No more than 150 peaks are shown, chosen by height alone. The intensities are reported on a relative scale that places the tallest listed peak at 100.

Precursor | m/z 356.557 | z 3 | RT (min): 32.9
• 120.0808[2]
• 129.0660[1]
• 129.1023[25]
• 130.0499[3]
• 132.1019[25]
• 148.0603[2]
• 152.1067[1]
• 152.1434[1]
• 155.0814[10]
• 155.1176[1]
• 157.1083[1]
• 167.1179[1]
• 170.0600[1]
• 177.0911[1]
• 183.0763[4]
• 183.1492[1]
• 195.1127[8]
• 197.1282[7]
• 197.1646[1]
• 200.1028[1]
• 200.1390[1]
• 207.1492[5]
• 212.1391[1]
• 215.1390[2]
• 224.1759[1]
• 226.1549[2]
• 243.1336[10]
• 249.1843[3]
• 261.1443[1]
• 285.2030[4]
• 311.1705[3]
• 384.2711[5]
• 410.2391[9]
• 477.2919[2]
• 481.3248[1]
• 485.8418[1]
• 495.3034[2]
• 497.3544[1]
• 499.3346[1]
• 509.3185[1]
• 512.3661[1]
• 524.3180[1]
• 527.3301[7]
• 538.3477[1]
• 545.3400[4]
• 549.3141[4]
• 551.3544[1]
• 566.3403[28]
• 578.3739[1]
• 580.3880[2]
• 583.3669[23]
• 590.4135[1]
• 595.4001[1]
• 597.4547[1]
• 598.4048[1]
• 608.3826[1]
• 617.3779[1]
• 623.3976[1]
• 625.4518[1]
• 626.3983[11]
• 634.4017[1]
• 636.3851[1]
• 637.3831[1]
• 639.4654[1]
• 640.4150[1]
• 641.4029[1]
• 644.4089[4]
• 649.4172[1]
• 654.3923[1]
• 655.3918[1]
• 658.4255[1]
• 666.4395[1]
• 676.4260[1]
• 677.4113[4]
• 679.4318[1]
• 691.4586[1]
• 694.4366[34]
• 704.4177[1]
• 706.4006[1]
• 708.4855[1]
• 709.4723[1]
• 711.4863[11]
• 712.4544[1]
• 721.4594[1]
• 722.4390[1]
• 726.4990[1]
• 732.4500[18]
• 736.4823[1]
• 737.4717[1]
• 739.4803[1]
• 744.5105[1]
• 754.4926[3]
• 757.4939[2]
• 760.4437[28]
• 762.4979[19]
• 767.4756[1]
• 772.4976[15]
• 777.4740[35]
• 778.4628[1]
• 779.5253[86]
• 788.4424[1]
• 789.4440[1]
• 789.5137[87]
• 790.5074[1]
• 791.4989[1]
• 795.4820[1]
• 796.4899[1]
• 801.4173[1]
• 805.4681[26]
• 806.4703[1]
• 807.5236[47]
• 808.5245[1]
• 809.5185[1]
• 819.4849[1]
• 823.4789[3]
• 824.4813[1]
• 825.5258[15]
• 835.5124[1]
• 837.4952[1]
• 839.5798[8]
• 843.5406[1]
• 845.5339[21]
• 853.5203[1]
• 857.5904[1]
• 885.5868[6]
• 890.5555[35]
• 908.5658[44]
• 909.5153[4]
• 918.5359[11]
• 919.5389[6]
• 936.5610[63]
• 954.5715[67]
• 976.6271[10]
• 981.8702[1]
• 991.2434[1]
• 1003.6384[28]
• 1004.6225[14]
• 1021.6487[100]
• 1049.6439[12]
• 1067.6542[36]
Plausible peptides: {"[Gln->pyro-Glu]-QAKVRKLEL": "99%"}
Theoretical neutral mass: 1066.6499 Da
Matched intensity: 45%
Bond coverage: 7 of 8
Ion assignments:
132.10 → y1
261.14 → y2
658.43 → y5
757.49 → y6
885.59 → y7
183.08 → b2
311.17 → b3
410.24 → b4
566.34 → b5
694.44 → b6
807.52 → b7
936.56 → b8
243.13 → y2-H2O
640.42 → y5-H2O
641.40 → y5-NH3
739.48 → y6-H2O
549.31 → b5-NH3
676.43 → b6-H2O
677.41 → b6-NH3
789.51 → b7-H2O
155.08 → a2
538.35 → a5
666.44 → a6
779.53 → a7
908.57 → a8
1067.65 → precursor
384.27 → int KVR
497.35 → int VRKL
512.37 → int KVRK
527.33 → int RKLE
808.52 → b7 13C

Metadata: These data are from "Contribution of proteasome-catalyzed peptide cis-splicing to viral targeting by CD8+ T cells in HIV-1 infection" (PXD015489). Taxon: Homo sapiens. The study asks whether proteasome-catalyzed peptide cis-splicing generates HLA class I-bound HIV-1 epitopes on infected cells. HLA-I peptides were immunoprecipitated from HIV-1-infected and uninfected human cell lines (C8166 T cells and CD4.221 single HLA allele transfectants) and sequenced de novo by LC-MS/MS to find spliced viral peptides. The sample: strain: C8166; material: T cell line cells; treatment: uninfected; extract: HLA class I-bound peptides (W6/32 immunoprecipitation). Proteolytic digestion was not part of the sample preparation. The mass spectrometer was Orbitrap Fusion Lumos.